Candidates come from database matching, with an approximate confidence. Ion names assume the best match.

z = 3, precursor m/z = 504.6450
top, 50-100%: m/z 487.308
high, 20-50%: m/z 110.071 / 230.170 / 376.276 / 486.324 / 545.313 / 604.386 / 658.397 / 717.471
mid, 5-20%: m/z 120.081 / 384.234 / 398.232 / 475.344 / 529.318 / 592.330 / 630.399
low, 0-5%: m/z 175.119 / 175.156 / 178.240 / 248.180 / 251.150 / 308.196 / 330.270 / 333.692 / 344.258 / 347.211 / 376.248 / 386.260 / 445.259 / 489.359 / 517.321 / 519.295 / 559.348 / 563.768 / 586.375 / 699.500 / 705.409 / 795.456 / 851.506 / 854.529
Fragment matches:
b4 658.397
immonium H 110.071
tag ion 230.170
y1 376.276
b3 545.313
y3 604.386
y4 717.471
b5++ 398.232
y2 475.344
a4 630.399
b7++ 519.295
b5 795.456
y3-H2O 586.375
internal LH 251.150
a3 517.321
y5 854.529
Call: [+229.1629]-VSELHLEVK[+229.1629]
ID confidence: firm, 99%
Modified residues: a TMT 6/10/11-plex tag on the N-terminus and a TMT 6/10/11-plex tag on K9; Calculated monoisotopic mass: 1510.9125 Da; Mass error: +0.5 ppm; Matched intensity: 53%; Backbone bonds with an ion: 6 of 8; Protein: Protein kinase C and casein kinase substrate in neurons 2 (PACSIN2, A0ABI7Y6R8); Observed mass: 1510.913 Da; Residues whose order the peaks leave open: V1-E3

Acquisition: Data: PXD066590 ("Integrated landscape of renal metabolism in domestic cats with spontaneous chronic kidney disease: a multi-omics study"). The sample under study is from Felis catus. Experimental condition: material: kidney medulla. The protease here was trypsin. What were the spectra measured on? Orbitrap Fusion Lumos.